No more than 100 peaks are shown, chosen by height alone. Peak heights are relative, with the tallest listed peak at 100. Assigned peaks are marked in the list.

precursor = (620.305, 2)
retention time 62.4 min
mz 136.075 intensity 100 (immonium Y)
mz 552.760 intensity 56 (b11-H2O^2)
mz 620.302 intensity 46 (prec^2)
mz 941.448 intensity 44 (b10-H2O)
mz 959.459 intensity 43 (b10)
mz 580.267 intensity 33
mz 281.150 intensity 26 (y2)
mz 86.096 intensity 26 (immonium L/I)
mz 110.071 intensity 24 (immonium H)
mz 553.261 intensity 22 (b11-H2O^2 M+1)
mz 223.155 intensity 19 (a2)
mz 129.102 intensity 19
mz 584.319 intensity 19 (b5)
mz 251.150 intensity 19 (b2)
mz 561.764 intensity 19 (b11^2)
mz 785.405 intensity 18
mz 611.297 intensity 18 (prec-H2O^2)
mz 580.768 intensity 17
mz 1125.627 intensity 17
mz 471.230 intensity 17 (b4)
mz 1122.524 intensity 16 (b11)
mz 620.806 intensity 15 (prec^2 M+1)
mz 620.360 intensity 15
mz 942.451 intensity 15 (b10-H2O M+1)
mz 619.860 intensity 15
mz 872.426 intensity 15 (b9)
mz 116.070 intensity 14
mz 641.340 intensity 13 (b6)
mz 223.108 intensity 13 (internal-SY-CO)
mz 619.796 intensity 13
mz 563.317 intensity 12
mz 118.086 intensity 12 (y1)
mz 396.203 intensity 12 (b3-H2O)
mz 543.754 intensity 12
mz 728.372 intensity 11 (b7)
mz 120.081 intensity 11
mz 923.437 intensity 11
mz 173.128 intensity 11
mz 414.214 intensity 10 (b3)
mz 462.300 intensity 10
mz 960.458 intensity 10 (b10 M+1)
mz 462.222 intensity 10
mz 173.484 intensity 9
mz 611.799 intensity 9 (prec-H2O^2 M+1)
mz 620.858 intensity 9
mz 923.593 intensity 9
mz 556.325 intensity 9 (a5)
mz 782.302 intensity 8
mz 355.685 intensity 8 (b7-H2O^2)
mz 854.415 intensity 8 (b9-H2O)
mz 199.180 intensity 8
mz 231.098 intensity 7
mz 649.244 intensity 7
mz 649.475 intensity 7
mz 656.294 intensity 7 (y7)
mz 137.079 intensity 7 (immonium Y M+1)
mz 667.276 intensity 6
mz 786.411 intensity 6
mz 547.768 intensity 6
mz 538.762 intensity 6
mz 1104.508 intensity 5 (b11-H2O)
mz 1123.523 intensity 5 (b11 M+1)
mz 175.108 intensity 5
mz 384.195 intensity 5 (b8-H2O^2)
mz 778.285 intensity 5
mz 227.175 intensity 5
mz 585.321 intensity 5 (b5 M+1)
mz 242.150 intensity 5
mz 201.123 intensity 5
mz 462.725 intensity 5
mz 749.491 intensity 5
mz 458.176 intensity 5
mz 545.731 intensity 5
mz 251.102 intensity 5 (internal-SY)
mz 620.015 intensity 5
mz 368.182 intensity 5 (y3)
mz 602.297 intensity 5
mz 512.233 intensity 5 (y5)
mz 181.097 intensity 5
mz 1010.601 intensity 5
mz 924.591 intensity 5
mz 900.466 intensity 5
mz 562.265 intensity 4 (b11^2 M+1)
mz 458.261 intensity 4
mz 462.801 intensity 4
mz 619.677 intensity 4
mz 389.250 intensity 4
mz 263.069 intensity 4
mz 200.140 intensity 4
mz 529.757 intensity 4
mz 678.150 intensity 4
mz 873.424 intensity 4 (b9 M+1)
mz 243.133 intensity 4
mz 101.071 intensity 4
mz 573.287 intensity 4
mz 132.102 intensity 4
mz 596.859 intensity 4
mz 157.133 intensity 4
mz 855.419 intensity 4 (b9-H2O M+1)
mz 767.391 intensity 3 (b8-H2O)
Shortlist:
* HLYGLGSGSSYV (confidence 0.99)
Theoretical neutral mass: 1238.5932 Da; Matched intensity: 62%; Bonds covered: 9 of 11; Source protein: CCR4-NOT transcription complex subunit 7 (CNOT7, Q9UIV1); Species: Homo sapiens

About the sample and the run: Sampled organism(s): Homo sapiens. Sample conditions: run type: fraction series; strain: SK-N-MC expressing HLA-A*02:01; material: cells; health: Ewing sarcoma; treatment: interferon gamma; dose: 100 IU/mL; time: 24 h; extract: HLA class I peptides (bb7.2 immunoprecipitation); fraction: 10. Note that the peptides were measured with no protease digestion. Acquired on Orbitrap Fusion with HCD.